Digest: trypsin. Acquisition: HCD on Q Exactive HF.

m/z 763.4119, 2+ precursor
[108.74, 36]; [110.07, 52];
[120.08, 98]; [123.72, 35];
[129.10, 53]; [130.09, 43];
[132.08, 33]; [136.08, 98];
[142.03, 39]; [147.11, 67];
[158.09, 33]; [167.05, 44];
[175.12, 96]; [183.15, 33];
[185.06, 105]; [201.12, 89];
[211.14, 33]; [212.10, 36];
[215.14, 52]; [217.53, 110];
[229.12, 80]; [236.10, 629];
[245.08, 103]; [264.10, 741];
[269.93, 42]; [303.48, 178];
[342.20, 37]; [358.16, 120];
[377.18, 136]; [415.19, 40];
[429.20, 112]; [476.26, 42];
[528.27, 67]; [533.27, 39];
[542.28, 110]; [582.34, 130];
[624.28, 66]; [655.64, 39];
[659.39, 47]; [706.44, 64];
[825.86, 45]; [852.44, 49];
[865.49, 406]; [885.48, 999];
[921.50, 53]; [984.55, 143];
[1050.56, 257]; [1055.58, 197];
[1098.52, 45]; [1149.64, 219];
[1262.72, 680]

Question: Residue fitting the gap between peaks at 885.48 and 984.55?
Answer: Between the peaks lies a gap of 99.07, matching valine (V), for which the residue mass is 99.07.

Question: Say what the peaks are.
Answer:
885.48,y8
1055.58,y10
984.55,y9
358.16,b3
542.28,b5
245.08,b2
175.12,y1
659.39,y6
342.20,internal DII
158.09,y1-NH3

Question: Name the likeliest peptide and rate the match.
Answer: EDIIAVPEASVVQR
Reliability: 98%

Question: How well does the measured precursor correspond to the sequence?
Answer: From the calculated m/z, 763.4147, an error of -3.6 ppm follows.